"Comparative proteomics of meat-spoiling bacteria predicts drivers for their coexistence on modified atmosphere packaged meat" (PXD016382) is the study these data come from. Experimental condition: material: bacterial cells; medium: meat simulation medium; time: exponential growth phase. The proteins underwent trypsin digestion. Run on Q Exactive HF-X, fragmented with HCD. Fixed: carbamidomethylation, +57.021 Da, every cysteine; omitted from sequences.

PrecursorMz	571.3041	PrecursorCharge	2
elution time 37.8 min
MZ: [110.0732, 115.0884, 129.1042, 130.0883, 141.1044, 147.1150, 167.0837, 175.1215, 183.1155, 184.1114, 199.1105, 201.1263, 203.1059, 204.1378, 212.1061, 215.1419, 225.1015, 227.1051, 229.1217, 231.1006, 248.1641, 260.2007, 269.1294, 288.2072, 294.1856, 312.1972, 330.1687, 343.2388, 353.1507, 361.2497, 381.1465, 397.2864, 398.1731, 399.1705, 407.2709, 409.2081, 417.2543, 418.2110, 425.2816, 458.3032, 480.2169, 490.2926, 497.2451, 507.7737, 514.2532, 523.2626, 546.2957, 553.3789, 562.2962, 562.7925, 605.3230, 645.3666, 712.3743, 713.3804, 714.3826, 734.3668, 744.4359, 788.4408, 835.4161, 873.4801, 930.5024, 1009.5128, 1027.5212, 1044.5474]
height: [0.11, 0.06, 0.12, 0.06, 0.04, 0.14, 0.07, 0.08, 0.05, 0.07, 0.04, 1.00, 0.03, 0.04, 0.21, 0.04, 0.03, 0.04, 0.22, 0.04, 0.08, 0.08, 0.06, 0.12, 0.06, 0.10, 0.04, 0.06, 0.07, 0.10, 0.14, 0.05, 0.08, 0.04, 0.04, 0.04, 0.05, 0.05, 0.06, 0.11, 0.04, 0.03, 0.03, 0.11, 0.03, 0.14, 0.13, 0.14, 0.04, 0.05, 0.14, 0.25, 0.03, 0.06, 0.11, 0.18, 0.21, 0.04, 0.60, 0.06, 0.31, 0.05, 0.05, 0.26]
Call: PNGEVVEELR (99%)
Chemical formula: C48H80N14O18; Precursor error: +14.1 ppm; Explained intensity: 32%; Bonds covered: 9 of 9; Protein match: Phosphoglycerate kinase (pgk, A0A1D2KJJ8); Residues: 63-72; Taxon: Brochothrix thermosphacta; Precursor neutral mass: 1140.594 Da; Residues whose order the peaks leave open: none
Annotation: 175.1215 is y1 +R, 288.2072 is y2 +L, 417.2543 is y3 +E, 546.2957 is y4 +E, 645.3666 is y5 +V, 744.4359 is y6 +V, 873.4801 is y7 +E, 930.5024 is y8 +G, 1044.5474 is y9 +N, 212.1061 is b2 +PN, 269.1294 is b3 +G, 398.1731 is b4 +E, 497.2451 is b5 +V, 1027.5212 is y9-NH3, 381.1465 is b4-NH3, 480.2169 is b5-NH3, 184.1114 is a2, 562.2962 is precursor-H2O 2+, 562.7925 is precursor-NH3 2+